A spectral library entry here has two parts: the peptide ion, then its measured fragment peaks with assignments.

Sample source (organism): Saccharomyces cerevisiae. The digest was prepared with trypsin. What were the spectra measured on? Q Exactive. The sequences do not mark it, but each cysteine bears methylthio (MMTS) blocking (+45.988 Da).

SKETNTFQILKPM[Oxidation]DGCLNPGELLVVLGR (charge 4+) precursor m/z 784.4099
> 232.139;18 = y2
> 256.127;6
> 258.560;3
> 284.122;41 = int PGE
> 345.224;14 = y3
> 397.207;14 = int PGEL
> 432.241;4
> 444.292;45 = y4
> 526.829;5 = y10^2
> 543.359;100 = y5
> 656.443;64 = y6
> 769.528;33 = y7
> 793.274;6
> 806.476;10
> 808.369;4 = b7
> 898.566;13 = y8
> 921.347;4
> 936.451;13 = b8
> 955.590;14 = y9
> 1033.470;4 = b18-NH3^2
> 1041.987;20 = b18^2
> 1049.536;6 = b9
> 1050.520;5
> 1052.641;19 = y10
> 1129.546;5
> 1147.526;4
> 1162.614;7 = b10
> 1180.487;6
> 1290.691;7 = b11
> 1334.654;5
Confidence: 98%

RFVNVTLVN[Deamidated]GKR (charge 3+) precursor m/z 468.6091
> 101.071;5
> 110.071;41
> 112.087;5 = immonium R-NH3
> 115.087;8
> 120.081;35 = immonium F
> 122.071;8
> 129.102;34
> 130.086;6
> 136.076;29
> 143.081;5
> 147.113;12
> 158.092;5 = y1-NH3
> 167.093;13
> 169.133;12
> 173.128;7
> 175.119;52 = y1
> 178.061;11
> 180.621;5 = y3^2
> 185.165;10
> 186.123;6
> 187.144;10
> 195.087;25
> 197.128;14
> 201.123;5
> 215.139;5
> 219.149;10
> 230.129;13
> 231.112;12
> 238.135;6 = y4^2
> 244.165;7
> 248.138;8
> 248.160;5
> 251.102;59
> 255.144;12
> 258.123;7
> 272.171;100
> 283.142;5
> 285.134;6
> 287.669;8 = y5^2
> 296.196;14
> 301.126;4
> 304.178;8 = b2
> 307.645;16
> 321.642;12
> 328.720;9
> 329.221;22
> 341.687;5
> 342.155;14
> 350.200;18 = b6-H2O^2
> 355.222;6
> 359.206;6 = b6^2
> 360.235;50 = y3
> 388.222;5
> 395.223;7
> 400.266;10
> 401.216;14
> 403.245;11 = b3
> 410.285;4
> 428.261;8
> 448.198;12
> 450.219;7
> 458.236;8 = y4-NH3
> 459.271;23
> 459.768;26
> 460.257;9 = int FVNV
> 460.314;7
> 461.315;9
> 475.262;70 = y4
> 505.217;7
> 516.240;13
> 517.288;70 = b4
> 547.334;25
> 559.380;4
> 560.384;6
> 574.330;62 = y5
> 588.360;24 = a5
> 591.381;5
> 592.387;9
> 614.284;9
> 616.356;39 = b5
> 642.276;12
> 656.435;13
> 657.436;34
> 660.417;27
> 663.295;34
> 664.382;37
> 673.378;9
> 683.293;6
> 687.414;34 = y6
> 690.346;7
> 693.409;5
> 694.418;10
> 699.392;27 = b6-H2O
> 717.402;25 = b6
> 762.376;17
> 788.461;17 = y7
> 802.490;12 = a7
> 807.496;11
> 830.486;19 = b7
> 837.423;5
Confidence: 99%